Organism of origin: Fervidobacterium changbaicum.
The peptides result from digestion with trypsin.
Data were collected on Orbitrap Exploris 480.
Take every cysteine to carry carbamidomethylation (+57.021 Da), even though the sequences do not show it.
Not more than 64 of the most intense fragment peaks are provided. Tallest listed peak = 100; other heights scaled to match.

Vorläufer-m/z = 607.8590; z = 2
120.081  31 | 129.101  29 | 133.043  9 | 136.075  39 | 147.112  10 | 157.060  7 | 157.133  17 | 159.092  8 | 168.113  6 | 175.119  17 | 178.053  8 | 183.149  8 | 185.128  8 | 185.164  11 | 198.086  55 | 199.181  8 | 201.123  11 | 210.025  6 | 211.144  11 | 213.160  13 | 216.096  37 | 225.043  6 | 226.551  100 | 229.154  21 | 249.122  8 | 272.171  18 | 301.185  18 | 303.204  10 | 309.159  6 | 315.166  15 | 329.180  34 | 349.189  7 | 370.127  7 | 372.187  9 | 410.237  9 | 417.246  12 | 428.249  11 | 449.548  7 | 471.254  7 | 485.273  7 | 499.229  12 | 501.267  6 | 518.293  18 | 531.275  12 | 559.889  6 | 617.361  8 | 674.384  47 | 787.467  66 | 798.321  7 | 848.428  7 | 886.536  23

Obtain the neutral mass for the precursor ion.
1213.703 Da, calculated as (m/z − 1.00728) × 2.

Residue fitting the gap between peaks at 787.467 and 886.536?
Observed 99.069, residue mass 99.068, matched to valine (V).

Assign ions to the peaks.
147.11	y1+
303.20	y3+
417.25	y4+
518.29	y5+
617.36	y6+
674.38	y7+
787.47	y8+
886.54	y9+
216.10	b3+
329.18	b4+
428.25	b5+
129.10	y1-H2O+
501.27	y5-NH3+
198.09	b3-H2O+
410.24	b5-H2O+
301.19	a4+
315.17	internal-VTN
372.19	internal-GVTN

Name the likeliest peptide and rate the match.
GSALVLGVTNVGK (99%)